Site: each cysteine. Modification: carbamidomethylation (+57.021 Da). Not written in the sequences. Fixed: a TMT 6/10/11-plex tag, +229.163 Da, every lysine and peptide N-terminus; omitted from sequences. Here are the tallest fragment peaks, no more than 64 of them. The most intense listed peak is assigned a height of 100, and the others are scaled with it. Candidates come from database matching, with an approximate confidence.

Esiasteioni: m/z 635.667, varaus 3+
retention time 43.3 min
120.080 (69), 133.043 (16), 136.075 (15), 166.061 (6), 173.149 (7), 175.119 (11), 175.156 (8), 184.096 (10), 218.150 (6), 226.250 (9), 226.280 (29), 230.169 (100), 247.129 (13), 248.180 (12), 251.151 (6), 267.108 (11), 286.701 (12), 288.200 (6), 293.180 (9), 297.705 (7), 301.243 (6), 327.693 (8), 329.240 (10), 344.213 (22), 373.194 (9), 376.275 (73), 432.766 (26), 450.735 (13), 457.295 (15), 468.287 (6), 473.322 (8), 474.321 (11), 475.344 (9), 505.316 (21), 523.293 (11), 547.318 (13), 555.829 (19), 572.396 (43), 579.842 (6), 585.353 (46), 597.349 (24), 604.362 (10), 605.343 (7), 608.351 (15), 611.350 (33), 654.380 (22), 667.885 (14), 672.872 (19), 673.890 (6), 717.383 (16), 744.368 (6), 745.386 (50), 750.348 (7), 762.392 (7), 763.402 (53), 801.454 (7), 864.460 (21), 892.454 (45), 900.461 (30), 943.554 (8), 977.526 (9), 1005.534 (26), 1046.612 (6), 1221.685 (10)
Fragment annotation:
m/z 376.275: y1
m/z 505.316: y2
m/z 763.402: y4
m/z 900.461: y5
m/z 450.735: y5^2
m/z 344.213: b1
m/z 457.295: b2
m/z 585.353: b3
m/z 745.386: b4
m/z 892.454: b5
m/z 1005.534: b6
m/z 373.194: y4-H2O^2
m/z 864.460: a5
m/z 120.080: immonium F
m/z 133.043: immonium C(cam)
m/z 230.169: tag ion
Leading candidate: NLQCFLHEEEK [0.99]
Modified residues: only the fixed ones | Chemical formula: C78[13C]8H135N19[15N]2O25S | Bond coverage: 9 of 10 | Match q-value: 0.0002 | Source protein: E3 ubiquitin-protein ligase TRIM38 (TRIM38, O00635) | Neutral mass: 1903.979 Da | Order not fixed by the main ion series: none

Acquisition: The analysed material came from Homo sapiens. Digest: trypsin. Acquired on Orbitrap Fusion with HCD.